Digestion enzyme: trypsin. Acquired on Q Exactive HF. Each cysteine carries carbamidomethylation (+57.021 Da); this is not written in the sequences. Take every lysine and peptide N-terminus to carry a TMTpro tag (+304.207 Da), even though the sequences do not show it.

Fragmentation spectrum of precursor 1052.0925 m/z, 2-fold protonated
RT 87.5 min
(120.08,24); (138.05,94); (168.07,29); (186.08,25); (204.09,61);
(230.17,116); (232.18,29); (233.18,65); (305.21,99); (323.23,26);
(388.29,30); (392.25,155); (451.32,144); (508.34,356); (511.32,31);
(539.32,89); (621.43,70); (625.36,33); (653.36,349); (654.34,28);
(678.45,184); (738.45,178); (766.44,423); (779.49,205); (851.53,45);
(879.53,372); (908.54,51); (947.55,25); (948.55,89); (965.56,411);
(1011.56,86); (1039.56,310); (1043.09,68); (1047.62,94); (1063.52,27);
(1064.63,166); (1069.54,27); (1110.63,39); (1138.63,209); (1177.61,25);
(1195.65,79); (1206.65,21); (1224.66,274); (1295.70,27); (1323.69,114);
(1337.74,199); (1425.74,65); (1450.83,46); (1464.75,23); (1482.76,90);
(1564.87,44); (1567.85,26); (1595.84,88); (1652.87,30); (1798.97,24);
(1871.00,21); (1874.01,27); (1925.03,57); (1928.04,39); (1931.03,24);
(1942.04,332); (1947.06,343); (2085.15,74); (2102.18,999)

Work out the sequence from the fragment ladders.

From precursor m/z 1052.0925 and charge 2+, the neutral mass comes to 2102.170 Da.

The y ladder begins at 19.018 (water plus a proton) and is read from the C-terminus:
y1 451.32: +432.30 = K(+304.21)
y2 508.34: +57.02 = G
y3 621.43: +113.09 = L/I
y4 678.45: +57.02 = G
y5 779.49: +101.04 = T
y6 908.54: +129.05 = E
y7 965.56: +57.02 = G
y8 1064.63: +99.07 = V
y9 1224.66: +160.03 = C(+57.02)
y10 1337.74: +113.08 = L/I
y11 1450.83: +113.09 = L/I
y12 1564.87: +114.04 = N
MH+ - last y ion: 538.31 = a gap that may be A + Y, or F + S, or H + P, after taking off the terminal +304.21 (this step gives no order)

In the b series, reading runs from the N-terminus and begins at a proton (1.007):
b1 392.25: +391.24 = S with the terminal +304.21
b2 539.32: +147.07 = F
b3 653.36: +114.04 = N
b4 766.44: +113.08 = L/I
b5 879.53: +113.09 = L/I
b6 1039.56: +160.03 = C(+57.02)
b7 1138.63: +99.07 = V
b8 1195.65: +57.02 = G
b10 1425.74: +230.09 = a gap that may be E + T, or M + V (this step gives no order)
b11 1482.76: +57.02 = G
b12 1595.84: +113.08 = L/I
b13 1652.87: +57.03 = G
MH+ less water exceeds the last b ion by 432.30, corresponding to K(+304.21)

The peptide in the match is SFNILCVGETGIGK, at 2102.169 Da by calculation. The masses do not tell L from I, so that choice is not read from the ladders.

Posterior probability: 99%
Assigned peaks: [(120.08, "imm(F)"), (305.21, "intact tag"), (392.25, "b1"), (451.32, "y1"), (508.34, "y2"), (511.32, "a2"), (539.32, "b2"), (621.43, "y3"), (625.36, "a3"), (653.36, "b3"), (678.45, "y4"), (738.45, "a4"), (766.44, "b4"), (779.49, "y5"), (851.53, "a5"), (879.53, "b5"), (908.54, "y6"), (947.55, "y7-H2O"), (965.56, "y7"), (1011.56, "a6"), (1039.56, "b6"), (1043.09, "precursor-H2O++"), (1064.63, "y8"), (1110.63, "a7"), (1138.63, "b7"), (1195.65, "b8"), (1206.65, "y9-H2O"), (1224.66, "y9"), (1337.74, "y10"), (1425.74, "b10"), (1450.83, "y11"), (1464.75, "b11-H2O"), (1482.76, "b11"), (1564.87, "y12"), (1567.85, "a12"), (1595.84, "b12"), (1652.87, "b13")]